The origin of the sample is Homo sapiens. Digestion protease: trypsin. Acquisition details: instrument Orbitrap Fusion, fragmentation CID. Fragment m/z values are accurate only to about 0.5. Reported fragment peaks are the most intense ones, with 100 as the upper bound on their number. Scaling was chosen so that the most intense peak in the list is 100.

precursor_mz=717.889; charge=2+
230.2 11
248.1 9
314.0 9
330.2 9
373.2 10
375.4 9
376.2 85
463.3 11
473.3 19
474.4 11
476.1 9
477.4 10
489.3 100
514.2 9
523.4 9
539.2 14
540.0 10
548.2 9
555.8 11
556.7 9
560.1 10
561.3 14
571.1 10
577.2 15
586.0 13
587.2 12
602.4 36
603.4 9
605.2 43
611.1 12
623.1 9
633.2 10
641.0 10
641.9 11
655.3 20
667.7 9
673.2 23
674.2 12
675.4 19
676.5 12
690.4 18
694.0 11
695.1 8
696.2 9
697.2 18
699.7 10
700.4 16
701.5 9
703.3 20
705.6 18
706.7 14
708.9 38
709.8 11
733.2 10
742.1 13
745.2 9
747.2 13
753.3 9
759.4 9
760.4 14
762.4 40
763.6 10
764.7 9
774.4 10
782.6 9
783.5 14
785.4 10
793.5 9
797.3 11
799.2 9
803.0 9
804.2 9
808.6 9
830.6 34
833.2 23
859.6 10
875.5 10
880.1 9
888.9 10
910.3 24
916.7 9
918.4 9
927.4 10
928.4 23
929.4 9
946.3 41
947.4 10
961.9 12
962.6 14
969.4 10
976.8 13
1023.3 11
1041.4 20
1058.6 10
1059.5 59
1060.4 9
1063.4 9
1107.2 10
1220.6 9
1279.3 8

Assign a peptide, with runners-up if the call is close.
DVDETISWIK[TMT6plex] (99%)

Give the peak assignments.
330.2: b3+, 376.2: y1+, 489.3: y2+, 560.1: b5+, 673.2: b6+, 674.2: b6+ M+1, 675.4: y3+, 708.9: parent-H2O++, 760.4: b7+, 762.4: y4+, 763.6: y4+ M+1, 875.5: y5+, 928.4: b8-H2O+, 929.4: b8-H2O+ M+1, 946.3: b8+, 947.4: b8+ M+1, 1041.4: b9-H2O+, 1059.5: b9+, 1060.4: b9+ M+1, 1220.6: y8+

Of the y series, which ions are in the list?
y1, y2, y3, y4, y5 and y8.

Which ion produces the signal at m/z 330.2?
Peak at m/z 330.2, assigned b3+: the first 3 residues (DVD), charge 1+.

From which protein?
Spectrin alpha chain, non-erythrocytic 1 (SPTAN1, Q13813), residues 263 to 272.

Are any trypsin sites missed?
Count: 0.